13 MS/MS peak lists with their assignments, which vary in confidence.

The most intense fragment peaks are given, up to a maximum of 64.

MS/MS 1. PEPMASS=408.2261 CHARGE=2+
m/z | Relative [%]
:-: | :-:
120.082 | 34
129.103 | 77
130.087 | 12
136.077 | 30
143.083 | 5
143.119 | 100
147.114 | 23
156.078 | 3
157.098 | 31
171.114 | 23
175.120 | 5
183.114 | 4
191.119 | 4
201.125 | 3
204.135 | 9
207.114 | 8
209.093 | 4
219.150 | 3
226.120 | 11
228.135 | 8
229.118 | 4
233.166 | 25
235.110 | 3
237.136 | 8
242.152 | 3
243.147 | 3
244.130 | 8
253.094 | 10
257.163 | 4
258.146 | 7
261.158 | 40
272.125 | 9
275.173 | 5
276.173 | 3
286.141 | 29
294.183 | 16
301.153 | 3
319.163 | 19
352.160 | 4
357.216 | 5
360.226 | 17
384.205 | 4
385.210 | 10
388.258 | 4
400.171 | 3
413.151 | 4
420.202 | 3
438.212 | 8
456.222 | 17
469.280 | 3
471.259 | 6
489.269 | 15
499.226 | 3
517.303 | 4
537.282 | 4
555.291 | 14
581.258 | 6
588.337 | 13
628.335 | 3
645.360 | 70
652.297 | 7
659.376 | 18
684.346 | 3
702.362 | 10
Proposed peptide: LFVHN(+0.98)GK - secure
Modifications: deamidation on N5 | Theoretical neutral mass: 814.4337 Da | Intensity explained: 37% | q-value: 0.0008 | Neutral mass: 814.438 Da
Fragment assignments:
ion	m/z
y1-H2O+	129.103
b2+	261.158
immonium F	120.082
a2+	233.166
y1+	147.114
y3+	319.163
y4+	456.222
b3+	360.226
y5+	555.291
y1-NH3+	130.087
y6+	702.362
y2+	204.135
y4-H2O+	438.212
int. VHN(+0.98)	352.160
int. FVH	384.205
b2-H2O+	243.147
y3-H2O+	301.153

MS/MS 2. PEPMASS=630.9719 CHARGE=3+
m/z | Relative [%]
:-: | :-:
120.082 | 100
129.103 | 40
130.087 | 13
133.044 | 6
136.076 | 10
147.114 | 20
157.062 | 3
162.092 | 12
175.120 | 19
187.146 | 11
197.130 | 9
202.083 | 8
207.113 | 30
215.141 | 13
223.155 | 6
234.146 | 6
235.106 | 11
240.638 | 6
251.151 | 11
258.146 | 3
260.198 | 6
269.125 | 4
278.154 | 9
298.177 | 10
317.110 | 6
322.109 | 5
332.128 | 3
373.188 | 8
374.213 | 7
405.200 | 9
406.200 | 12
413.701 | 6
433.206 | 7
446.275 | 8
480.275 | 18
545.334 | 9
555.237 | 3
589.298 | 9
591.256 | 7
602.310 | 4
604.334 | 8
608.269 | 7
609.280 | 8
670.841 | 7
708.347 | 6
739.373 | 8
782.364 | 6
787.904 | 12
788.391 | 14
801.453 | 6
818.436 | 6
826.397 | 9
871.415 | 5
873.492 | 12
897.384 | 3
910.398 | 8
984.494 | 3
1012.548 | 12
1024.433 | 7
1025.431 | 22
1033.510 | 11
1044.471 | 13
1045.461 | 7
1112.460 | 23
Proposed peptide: SNDPHGLHC(+57.02)S(+27.99)GGVVLASR - outside chance
Neutral mass: 1889.894 Da
Fragment assignments:
ion	m/z
y1+	175.120
y9+	873.492
y15++	787.904
y10+	1033.510
y5+	545.334
y4+	446.275
b2+	202.083
y14++	739.373
y13++	670.841
b3+	317.110
immonium C(cam)	133.044

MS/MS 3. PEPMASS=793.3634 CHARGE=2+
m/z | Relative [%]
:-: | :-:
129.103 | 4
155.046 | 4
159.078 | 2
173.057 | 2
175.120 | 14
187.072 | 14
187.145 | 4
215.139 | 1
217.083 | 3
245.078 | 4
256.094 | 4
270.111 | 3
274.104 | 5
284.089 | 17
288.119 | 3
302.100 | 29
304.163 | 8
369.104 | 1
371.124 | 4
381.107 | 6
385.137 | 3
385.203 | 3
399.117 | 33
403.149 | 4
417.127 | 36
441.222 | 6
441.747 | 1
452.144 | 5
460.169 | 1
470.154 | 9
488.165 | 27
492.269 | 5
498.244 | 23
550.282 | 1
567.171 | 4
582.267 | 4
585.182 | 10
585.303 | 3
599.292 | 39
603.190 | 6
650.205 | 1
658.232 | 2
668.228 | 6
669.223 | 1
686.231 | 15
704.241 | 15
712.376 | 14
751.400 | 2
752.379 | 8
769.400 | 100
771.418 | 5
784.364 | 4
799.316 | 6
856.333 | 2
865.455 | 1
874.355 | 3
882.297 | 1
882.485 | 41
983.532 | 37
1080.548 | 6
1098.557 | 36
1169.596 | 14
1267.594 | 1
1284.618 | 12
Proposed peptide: (+27.99)-SGEDADTLGLTGHER - probable; S(+27.99)GEDADTLGLTGHER - outside chance
Positional isomers that this scan does not fully resolve.
Modifications: formylation on the N-terminus | Theoretical neutral mass: 1584.7016 Da | Intensity explained: 93% | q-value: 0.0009 | Neutral mass: 1584.712 Da
Fragment assignments under the best match:
ion	m/z
y7+	769.400
y8+	882.485
y5+	599.292
y9+	983.532
b4+	417.127
y10+	1098.557
b4-H2O+	399.117
b3+	302.100
b5+	488.165
y4+	498.244
b3-H2O+	284.089
b7-H2O+	686.231
b7+	704.241
y1+	175.120
y6+	712.376
y11+	1169.596
int. GE	187.072
y12+	1284.618
b6-H2O+	585.182
b5-H2O+	470.154
y2+	304.163
y7-NH3+	752.379
y10-H2O+	1080.548
y3+	441.222
b8-H2O+	799.316
b6+	603.190
a3+	274.104
y9++	492.269
int. ED	245.078
int. TL-CO	187.145
b2-H2O+	155.046
y5-NH3+	582.267
int. DADT	403.149
precursor-H2O++	784.364
int. DT	217.083
y7++	385.203
b9+	874.355
y11++	585.303
int. ADT	288.119
int. ADT-H2O	270.111
int. TG	159.078
b9-H2O+	856.333
b2+	173.057
y12-NH3+	1267.594
y8-NH3+	865.455
int. TL	215.139
a5+	460.169
y8++	441.747

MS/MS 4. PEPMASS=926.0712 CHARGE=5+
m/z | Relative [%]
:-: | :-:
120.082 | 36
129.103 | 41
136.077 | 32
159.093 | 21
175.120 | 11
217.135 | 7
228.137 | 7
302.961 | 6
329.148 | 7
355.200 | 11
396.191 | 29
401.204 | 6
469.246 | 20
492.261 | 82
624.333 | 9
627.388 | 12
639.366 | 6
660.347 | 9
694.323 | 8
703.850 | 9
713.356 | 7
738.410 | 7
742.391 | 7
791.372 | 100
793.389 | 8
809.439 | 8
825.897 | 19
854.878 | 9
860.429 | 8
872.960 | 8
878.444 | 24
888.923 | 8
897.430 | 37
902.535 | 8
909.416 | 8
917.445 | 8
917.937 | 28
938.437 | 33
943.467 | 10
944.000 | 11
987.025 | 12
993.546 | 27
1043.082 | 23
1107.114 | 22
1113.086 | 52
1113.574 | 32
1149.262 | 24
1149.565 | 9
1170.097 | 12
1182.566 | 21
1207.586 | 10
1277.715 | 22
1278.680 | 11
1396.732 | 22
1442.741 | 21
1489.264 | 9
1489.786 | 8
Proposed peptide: KIPVLVHN(+0.98)GKPVC(+57.02)ESLNVVQYVDEAWPEKNPFFPSDPYGR - favoured; KIPVLVHNGKPVC(+57.02)ESLN(+0.98)VVQYVDEAWPEKNPFFPSDPYGR - outside chance
Positional isomers that this scan does not fully resolve.
Neutral mass: 4625.320 Da
Fragment assignments under the best match:
ion	m/z
y7+	791.372
y4+	492.261
immonium F	120.082
y8+	938.437
immonium Y	136.077
y7++	396.191
b18++	993.546
b19++	1043.082
b20++	1107.114
immonium W	159.093
y10+	1182.566
y14++	825.897
int. PEK	355.200
b17++	944.000
y1+	175.120
y12-H2O++	703.850
b8+	902.535
y6+	694.323
b20+++	738.410
int. LN	228.137

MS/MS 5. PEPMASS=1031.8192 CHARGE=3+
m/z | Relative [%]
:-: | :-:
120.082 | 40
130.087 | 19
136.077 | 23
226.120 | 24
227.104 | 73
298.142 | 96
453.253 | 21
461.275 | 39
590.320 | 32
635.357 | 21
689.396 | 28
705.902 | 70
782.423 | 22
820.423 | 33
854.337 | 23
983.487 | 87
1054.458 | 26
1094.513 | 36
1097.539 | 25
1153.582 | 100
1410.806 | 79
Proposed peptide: LSPFADYMESGDTNPEALGLYMVESLNK picked at isotope +2 - uncertain; LSPFADYMESGDTN(+0.98)PEALGLYMVESLNK picked at isotope +1 - outside chance
The extra dalton could be deamidation or an isotope peak.
From protein: 12-oxophytodienoate reductase 2 (OPR2, Q8GYB8) | Position in protein: 238-265 | Species: Arabidopsis thaliana | Neutral mass: 3092.436 Da (M+2 peak)
Fragment assignments under the best match:
ion	m/z
y10+	1153.582
int. PEA	298.142
y8+	983.487
int. PE	227.104
immonium F	120.082
y4+	461.275
y7+	820.423
y5+	590.320
y6+	689.396
b9+	1054.458
immonium Y	136.077
y14++	782.423
y1-NH3+	130.087

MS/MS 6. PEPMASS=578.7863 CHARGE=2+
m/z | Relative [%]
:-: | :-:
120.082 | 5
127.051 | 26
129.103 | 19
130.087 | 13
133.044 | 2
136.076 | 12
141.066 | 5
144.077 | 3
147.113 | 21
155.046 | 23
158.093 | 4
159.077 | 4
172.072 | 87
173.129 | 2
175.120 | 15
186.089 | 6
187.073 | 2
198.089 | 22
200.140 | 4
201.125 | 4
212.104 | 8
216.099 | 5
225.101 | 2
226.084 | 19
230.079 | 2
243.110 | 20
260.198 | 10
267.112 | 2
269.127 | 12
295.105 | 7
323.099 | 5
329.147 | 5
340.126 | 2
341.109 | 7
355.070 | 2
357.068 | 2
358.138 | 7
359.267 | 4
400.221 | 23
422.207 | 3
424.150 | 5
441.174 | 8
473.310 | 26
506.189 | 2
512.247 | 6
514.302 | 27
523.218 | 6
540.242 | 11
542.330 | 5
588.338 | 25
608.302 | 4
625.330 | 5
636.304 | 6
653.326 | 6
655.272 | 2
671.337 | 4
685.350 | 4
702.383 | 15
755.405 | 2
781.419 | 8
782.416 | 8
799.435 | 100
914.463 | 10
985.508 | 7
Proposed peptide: GNADPNN(+0.98)NVLK - probable; GNADPNNN(+0.98)VLK - outside chance
Positional isomers that this scan does not fully resolve.
Modifications: deamidation on N7 | Theoretical neutral mass: 1155.5520 Da | Intensity explained: 69% | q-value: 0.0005 | Neutral mass: 1155.558 Da
Fragment assignments under the best match:
ion	m/z
y7+	799.435
b2+	172.072
y4+	473.310
y5+	588.338
y7++	400.221
b2-NH3+	155.046
y1+	147.113
b3+	243.110
b3-NH3+	226.084
y1-H2O+	129.103
y6+	702.383
y1-NH3+	130.087
int. PNN(+0.98)NV	540.242
y2+	260.198
y8+	914.463
int. PN	212.104
int. PNN(+0.98)N	441.174
y9+	985.508
b4-NH3+	341.109
b4+	358.138
int. NA	186.089
int. PNN(+0.98)NVL	653.326
int. N(+0.98)NV	329.147
int. NA-CO	158.093
int. AD-CO	159.077
y6-NH3+	685.350
y3+	359.267
a2+	144.077
b3-H2O+	225.101
b4-H2O+	340.126
int. AD	187.073
int. NN(+0.98)	230.079

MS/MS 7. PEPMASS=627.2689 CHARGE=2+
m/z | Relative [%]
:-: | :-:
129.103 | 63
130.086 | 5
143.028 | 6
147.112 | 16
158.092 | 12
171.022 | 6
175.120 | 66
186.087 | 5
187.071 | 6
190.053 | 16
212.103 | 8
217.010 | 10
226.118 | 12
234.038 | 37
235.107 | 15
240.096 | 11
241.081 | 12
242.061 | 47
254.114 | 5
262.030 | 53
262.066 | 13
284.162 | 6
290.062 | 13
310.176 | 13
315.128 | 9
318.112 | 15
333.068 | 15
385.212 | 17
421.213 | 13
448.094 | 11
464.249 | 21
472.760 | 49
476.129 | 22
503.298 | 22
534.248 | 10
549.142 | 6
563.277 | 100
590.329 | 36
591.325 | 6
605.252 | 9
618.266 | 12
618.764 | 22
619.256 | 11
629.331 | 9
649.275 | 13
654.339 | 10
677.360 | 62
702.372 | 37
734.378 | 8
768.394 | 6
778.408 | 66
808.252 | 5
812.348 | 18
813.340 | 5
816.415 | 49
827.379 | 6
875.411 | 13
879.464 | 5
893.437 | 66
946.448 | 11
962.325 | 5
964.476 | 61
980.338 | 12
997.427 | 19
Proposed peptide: M(+15.99)C(+57.02)AD(-18.01)TSSGATVR - favoured
Neutral mass: 1252.523 Da
Fragment assignments:
ion	m/z
y1+	175.120
y8+	778.408
y7+	677.360
y6+	590.329
y5+	503.298
b4+	476.129
precursor-NH3++	618.764
y9+	875.411
b2-H2O+	290.062
b10+	980.338
y1-NH3+	158.092
precursor-H2O++	618.266
y10+	946.448
b8+	808.252
b10-H2O+	962.325

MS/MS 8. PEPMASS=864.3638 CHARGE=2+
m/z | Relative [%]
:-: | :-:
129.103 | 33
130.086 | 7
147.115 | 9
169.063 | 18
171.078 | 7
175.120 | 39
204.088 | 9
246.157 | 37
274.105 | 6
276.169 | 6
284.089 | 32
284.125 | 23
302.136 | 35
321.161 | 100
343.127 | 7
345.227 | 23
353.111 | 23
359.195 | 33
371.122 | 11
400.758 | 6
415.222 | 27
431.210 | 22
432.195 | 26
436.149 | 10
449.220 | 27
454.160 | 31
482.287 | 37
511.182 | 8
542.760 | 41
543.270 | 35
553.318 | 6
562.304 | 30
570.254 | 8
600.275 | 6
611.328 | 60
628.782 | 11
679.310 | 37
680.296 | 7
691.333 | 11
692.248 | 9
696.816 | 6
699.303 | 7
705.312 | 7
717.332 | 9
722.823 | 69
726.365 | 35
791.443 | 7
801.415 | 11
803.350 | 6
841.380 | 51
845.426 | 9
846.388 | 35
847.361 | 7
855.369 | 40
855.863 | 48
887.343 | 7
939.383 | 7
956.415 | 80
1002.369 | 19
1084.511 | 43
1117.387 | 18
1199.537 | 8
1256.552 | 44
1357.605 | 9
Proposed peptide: AN(-17.03)DSTGDKDDDEHVAR - favoured
Neutral mass: 1726.713 Da
Fragment assignments:
ion	m/z
y8+	956.415
y13++	722.823
y5+	611.328
y7+	841.380
precursor-NH3++	855.863
y11+	1256.552
y9+	1084.511
y9++	542.760
precursor-H2O++	855.369
y1+	175.120
y2+	246.157
y4+	482.287
y12++	679.310
y6+	726.365
b3+	284.089
b5-H2O+	454.160
b4-H2O+	353.111
y3+	345.227
b10+	1002.369
b2+	169.063
b11+	1117.387
y11++	628.782
b4+	371.122
b13++	692.248
y12+	1357.605
b6-H2O+	511.182
y10+	1199.537
a4+	343.127
b9+	887.343
y8-NH3+	939.383
int. TGD	274.105
y10++	600.275

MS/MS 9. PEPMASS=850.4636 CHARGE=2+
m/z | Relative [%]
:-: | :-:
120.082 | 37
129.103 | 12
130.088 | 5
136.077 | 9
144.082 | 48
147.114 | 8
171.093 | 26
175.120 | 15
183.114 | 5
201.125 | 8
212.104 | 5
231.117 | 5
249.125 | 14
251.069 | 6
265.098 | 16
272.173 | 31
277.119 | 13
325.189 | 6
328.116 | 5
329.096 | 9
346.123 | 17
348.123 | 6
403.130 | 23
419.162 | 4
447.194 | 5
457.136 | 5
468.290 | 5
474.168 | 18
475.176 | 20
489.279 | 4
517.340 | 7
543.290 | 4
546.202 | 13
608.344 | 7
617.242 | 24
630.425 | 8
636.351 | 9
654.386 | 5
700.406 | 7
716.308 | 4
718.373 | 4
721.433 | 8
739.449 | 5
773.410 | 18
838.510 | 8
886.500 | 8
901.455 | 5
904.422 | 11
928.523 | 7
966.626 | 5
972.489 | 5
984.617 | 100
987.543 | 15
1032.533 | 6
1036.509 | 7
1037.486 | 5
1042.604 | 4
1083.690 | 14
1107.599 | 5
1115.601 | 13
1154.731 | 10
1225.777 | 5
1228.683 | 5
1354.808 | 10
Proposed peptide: (+27.99)-WMEAAVPGTVLGTLVK - uncertain
Neutral mass: 1698.913 Da
Fragment assignments:
ion	m/z
y10+	984.617
b5+	617.242
b3+	475.176
b2+	346.123
y11+	1083.690
b4+	546.202
y1-H2O+	129.103
y14+	1354.808
y12+	1154.731
y1+	147.114
y6+	630.425
y5+	517.340
int. AVPG	325.189
b2-H2O+	328.116
y13+	1225.777
y1-NH3+	130.088
b6+	716.308

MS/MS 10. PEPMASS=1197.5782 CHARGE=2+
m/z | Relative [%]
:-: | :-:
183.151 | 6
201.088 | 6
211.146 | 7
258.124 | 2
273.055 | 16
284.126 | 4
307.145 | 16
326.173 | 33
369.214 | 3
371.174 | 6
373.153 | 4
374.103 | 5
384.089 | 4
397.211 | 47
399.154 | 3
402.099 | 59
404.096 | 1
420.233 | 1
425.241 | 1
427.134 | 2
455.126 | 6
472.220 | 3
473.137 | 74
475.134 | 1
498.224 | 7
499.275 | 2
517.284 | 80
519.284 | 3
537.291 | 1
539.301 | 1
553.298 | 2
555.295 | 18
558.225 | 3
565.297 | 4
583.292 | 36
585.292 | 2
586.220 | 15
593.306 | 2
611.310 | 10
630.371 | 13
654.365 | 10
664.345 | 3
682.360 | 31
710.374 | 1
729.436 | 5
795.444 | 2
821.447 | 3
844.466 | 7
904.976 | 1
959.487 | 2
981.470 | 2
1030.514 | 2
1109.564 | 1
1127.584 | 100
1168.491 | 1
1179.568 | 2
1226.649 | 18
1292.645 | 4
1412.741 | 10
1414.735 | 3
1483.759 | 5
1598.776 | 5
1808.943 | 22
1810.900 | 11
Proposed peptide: C(+39.99)EEAIPLDAWVPADDVLPLC(+57.02)K - favoured
Neutral mass: 2393.142 Da
Fragment assignments:
ion	m/z
y10+	1127.584
y4+	517.284
b4+	473.137
b3+	402.099
int. PLDA	397.211
int. PLDAW	583.292
int. PLD	326.173
int. PLDAWV	682.360
y16+	1808.943
y10-H2O++	555.295
y11+	1226.649
b2+	273.055
y2+	307.145
b5+	586.220
y5+	630.371
int. PADDVL	611.310
y12+	1412.741
y7+	844.466
int. PADDV	498.224
int. IP	211.146
int. EA	201.088
int. IP-CO	183.151
b4-H2O+	455.126
int. PLC(+57.02)	371.174
y13+	1483.759
y14+	1598.776
y6+	729.436
a3+	374.103
b3-H2O+	384.089
int. PAD	284.126
int. DAW	373.153
int. PADD	399.154
int. DAWV	472.220
a5+	558.225
y9+	1030.514
y4-H2O+	499.275
y8+	959.487
int. AW	258.124
y10-H2O+	1109.564
y3+	420.233
int. DVLP	425.241
b10+	1168.491
y16++	904.976

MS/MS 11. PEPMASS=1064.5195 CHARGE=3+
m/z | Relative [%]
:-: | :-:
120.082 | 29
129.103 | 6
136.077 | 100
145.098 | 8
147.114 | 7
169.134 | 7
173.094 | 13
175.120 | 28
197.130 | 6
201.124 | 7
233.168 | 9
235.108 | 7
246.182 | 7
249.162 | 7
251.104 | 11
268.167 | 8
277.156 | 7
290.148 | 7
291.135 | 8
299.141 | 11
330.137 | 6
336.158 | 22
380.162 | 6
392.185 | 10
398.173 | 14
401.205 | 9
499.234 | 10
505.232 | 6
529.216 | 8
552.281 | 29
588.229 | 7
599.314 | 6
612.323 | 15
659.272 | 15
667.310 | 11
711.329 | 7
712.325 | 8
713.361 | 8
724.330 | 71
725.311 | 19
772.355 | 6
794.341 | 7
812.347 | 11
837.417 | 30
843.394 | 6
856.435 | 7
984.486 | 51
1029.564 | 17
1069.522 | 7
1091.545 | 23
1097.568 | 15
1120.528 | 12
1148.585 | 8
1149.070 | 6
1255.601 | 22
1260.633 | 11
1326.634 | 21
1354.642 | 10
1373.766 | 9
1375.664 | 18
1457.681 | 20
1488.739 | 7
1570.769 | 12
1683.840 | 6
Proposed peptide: TAYYSFYLPVAC(+57.02)ALLMAGENLENHTDVK picked at isotope +1 - probable
Modifications: carbamidomethylation on C12 | Theoretical neutral mass: 3189.5151 Da | Intensity explained: 45% | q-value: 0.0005 | From protein: Farnesyl pyrophosphate synthase 2 (FPS2, Q43315) | Position in protein: 191-218 | Species: Arabidopsis thaliana | Neutral mass: 3190.537 Da (M+1 peak)
Fragment assignments:
ion	m/z
immonium Y	136.077
y18-H2O++	984.486
immonium F	120.082
y20++	1091.545
b3+	336.158
y11+	1255.601
y12+	1326.634
y13+	1457.681
int. PVAC(+57.02)AL	612.323
int. AYY	398.173
b2+	173.094
y14+	1570.769
int. PVAC(+57.02)A	499.234
a2+	145.098
y6+	713.361
int. PVA	268.167
y1+	147.114
y9+	1069.522
y2+	246.182
y5+	599.314
y15+	1683.840
y1-H2O+	129.103

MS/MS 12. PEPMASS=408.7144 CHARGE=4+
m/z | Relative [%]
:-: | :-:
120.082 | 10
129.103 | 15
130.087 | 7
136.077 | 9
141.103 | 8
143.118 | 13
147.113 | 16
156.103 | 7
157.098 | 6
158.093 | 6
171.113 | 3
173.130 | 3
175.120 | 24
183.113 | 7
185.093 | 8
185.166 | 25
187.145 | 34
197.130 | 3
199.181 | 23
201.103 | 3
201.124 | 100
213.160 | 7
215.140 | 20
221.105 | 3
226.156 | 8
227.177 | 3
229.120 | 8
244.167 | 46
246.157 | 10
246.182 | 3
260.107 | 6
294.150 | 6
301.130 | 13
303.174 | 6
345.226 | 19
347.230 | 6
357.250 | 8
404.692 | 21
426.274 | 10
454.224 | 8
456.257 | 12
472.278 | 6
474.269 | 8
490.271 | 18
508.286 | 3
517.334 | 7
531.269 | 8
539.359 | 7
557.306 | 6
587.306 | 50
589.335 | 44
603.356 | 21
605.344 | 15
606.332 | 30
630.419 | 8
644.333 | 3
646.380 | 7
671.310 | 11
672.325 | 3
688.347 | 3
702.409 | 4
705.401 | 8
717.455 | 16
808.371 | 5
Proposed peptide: YHAS(+27.99)AIHVPGPEVAR - favoured
Neutral mass: 1630.828 Da
Fragment assignments:
ion	m/z
y1+	175.120
b7++	404.692
y3+	345.226
b2+	301.130
y4-H2O+	456.257
b6+	671.310
y2+	246.157
immonium Y	136.077
b8++	454.224
y4+	474.269
b10++	531.269
y1-NH3+	158.093
b7+	808.371

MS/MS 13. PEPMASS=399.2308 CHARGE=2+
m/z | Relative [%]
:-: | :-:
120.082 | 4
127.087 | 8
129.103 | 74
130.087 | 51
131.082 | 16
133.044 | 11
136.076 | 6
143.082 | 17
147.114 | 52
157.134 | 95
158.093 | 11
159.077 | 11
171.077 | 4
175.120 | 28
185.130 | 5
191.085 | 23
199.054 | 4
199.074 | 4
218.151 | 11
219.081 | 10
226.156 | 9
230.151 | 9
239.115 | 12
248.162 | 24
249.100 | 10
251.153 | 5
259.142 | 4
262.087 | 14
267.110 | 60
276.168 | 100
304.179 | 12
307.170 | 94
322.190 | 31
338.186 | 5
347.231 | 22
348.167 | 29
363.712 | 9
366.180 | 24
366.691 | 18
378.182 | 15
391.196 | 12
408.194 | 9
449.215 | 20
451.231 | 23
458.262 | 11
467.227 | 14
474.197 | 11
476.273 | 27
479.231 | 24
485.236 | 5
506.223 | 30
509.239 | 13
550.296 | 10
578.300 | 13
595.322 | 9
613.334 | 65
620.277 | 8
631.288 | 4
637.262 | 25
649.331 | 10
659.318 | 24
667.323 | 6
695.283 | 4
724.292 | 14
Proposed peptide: AIHEVTK - secure
Modifications: none | Theoretical neutral mass: 796.4443 Da | Intensity explained: 58% | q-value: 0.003 | Neutral mass: 796.447 Da
Fragment assignments:
ion	m/z
a2+	157.134
y5++	307.170
y1-H2O+	129.103
y5+	613.334
int. HE	267.110
y1+	147.114
y1-NH3+	130.087
b3+	322.190
int. HEV-H2O	348.167
y4+	476.273
y2+	248.162
int. HEV	366.180
b4+	451.231
y3+	347.231
int. HEVT	467.227
b3-H2O+	304.179
int. HE-CO	239.115
y4-H2O+	458.262
b5+	550.296
int. HE-H2O	249.100
y6++	363.712
y2-H2O+	230.151
y5-H2O+	595.322
b2+	185.130
int. IH	251.153

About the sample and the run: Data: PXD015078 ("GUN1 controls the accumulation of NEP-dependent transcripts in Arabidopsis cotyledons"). Sample species: Arabidopsis thaliana. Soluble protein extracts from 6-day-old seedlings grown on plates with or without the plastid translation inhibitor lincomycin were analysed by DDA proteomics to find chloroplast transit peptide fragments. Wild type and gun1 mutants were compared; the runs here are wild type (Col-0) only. Protease: trypsin. Measurements were performed with Q Exactive as the instrument.